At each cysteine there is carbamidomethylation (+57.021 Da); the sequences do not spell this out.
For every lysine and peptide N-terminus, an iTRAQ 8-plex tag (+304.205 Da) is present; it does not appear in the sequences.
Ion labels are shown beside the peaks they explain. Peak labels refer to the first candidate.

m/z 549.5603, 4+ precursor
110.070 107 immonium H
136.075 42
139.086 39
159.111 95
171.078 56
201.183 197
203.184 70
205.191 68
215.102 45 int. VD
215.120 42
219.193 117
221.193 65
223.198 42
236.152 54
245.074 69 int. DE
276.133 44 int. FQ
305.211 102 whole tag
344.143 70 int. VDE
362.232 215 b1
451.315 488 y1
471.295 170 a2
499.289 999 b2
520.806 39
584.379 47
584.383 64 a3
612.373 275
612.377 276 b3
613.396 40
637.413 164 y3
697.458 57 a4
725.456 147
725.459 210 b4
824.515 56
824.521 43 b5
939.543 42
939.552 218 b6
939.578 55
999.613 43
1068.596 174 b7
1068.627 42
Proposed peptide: GHIIVDEFQNTSVK [near certain]
Mods: only the fixed ones
Matched intensity: 68%
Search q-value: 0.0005
Order not shown by the fragments: F8-T11, S12-V13

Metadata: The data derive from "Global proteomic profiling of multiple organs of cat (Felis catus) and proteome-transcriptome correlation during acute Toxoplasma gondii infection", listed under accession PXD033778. The material is from Felis catus. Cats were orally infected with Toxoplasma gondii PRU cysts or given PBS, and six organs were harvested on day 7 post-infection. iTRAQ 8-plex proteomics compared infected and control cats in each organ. Sample details: time: 7 days post-infection. The digesting enzyme was trypsin. The instrument was TripleTOF 5600.